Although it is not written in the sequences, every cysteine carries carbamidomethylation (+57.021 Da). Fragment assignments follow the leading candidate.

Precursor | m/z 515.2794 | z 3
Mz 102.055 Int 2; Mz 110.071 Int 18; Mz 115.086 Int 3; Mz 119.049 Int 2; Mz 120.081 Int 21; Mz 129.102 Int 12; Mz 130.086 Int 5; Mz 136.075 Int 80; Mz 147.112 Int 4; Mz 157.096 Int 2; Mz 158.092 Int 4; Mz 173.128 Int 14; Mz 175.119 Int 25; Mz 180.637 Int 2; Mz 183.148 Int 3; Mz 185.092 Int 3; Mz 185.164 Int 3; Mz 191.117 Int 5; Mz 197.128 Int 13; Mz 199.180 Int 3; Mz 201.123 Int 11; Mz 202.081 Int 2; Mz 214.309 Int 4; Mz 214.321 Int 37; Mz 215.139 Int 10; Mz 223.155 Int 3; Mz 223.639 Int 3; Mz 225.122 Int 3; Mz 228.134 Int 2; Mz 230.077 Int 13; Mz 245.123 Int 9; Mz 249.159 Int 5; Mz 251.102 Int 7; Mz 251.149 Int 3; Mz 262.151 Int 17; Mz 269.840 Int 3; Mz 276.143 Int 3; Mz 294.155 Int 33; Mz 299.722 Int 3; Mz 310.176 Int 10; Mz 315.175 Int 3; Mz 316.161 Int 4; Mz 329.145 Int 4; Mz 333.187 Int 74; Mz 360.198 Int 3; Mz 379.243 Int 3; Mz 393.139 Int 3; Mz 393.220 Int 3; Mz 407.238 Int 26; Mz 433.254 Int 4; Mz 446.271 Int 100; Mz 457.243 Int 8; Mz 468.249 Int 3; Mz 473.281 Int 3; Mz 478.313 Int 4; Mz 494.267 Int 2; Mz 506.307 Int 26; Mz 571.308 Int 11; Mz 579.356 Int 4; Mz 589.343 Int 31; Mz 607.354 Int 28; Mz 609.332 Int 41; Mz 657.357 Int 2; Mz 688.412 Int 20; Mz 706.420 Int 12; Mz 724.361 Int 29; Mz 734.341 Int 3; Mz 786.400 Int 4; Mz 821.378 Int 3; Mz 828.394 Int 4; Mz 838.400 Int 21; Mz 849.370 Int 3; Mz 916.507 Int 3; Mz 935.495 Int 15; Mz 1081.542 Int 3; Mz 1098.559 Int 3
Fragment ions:
175.12,y1
262.15,y2
333.19,y3
446.27,y4
223.64,y4++
609.33,y5
724.36,y6
838.40,y7
157.10,b2
294.16,b3
407.24,b4
506.31,b5
607.35,b6
706.42,b7
935.50,b9
468.25,b9++
1098.56,b10
158.09,y1-NH3
245.12,y2-NH3
315.18,y3-H2O
316.16,y3-NH3
821.38,y7-NH3
276.14,b3-H2O
589.34,b6-H2O
688.41,b7-H2O
129.10,a2
379.24,a4
478.31,a5
579.36,a6
173.13,int(VT-CO)
201.12,int(VT)
202.08,int(ND-CO)
223.16,int(HI-CO)
230.08,int(ND)
251.15,int(HI)
329.15,int(VND)
393.14,int(NDY)
110.07,Imm-H
136.08,Imm-Y
Best candidate: GVHIVTVNDYLASR
Est. probability: 0.55
Competing matches: GVHLVTVNDYLASR (confidence 0.45)
Mass alone cannot separate the I and L versions.

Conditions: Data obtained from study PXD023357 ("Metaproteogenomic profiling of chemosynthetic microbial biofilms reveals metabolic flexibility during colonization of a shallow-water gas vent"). Conditions of this sample: organism: microbial mat metagenome (Epsilon- and Gammaproteobacteria); material: filamentous microbial biofilm; setting: shallow-water marine gas vent, about 3 m depth; extract: total protein, Laemmli buffer and urea, in-gel trypsin digest; method: label-free nanoLC-MS/MS, C18, Q Exactive HF, data-dependent acquisition. Proteins were subjected to digestion with trypsin.